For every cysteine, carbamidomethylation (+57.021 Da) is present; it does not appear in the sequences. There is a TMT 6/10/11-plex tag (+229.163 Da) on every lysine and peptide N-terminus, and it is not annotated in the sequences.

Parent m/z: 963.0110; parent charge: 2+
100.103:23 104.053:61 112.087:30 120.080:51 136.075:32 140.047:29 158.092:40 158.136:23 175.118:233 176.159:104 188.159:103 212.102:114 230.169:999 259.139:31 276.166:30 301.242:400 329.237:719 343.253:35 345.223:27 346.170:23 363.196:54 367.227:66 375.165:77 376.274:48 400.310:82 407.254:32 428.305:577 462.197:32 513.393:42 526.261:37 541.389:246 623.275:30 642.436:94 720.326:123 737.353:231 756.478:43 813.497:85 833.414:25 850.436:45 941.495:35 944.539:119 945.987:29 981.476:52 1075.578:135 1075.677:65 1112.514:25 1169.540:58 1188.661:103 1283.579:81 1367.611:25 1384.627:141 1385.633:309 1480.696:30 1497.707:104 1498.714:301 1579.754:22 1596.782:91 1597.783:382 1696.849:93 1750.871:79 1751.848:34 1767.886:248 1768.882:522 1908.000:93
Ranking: {"VVITNGMMIPNYSTR": "99%"}
Modified residues: only the fixed ones | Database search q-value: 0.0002 | Source protein: Urocanate hydratase (NEMVEDRAFT_v1g239590, A7RNH9) | Neutral mass: 1924.007 Da | Order taken from the database: P10-N11
What each peak is: 104.053 [imm M], 112.087 [imm R-NH3], 136.075 [imm Y], 158.092 [y1-NH3+], 175.118 [y1+], 212.102 [PN internal], 230.169 [whole tag], 259.139 [y2-NH3+], 276.166 [y2+], 301.242 [a1+], 329.237 [b1+], 346.170 [y3-NH3+], 363.196 [y3+], 375.165 [PNY internal], 400.310 [a2+], 428.305 [b2+], 462.197 [PNYS internal], 513.393 [a3+], 526.261 [y4+], 541.389 [b3+], 623.275 [y5-NH3+], 642.436 [b4+], 720.326 [y6-NH3+], 737.353 [y6+], 756.478 [b5+], 813.497 [b6+], 833.414 [y7-NH3+], 850.436 [y7+], 944.539 [b7+], 981.476 [y8+], 1075.578 [b8+], 1112.514 [y9+], 1169.540 [y10+], 1188.661 [b9+], 1283.579 [y11+], 1367.611 [y12-NH3+], 1384.627 [y12+], 1480.696 [y13-NH3+], 1497.707 [y13+], 1579.754 [y14-NH3+], 1596.782 [y14+]

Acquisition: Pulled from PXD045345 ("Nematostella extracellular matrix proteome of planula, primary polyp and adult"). Organism: Nematostella vectensis. Sample details: material: decellularized mesoglea (extracellular matrix). The enzyme used for digestion was trypsin. Acquired on Q Exactive.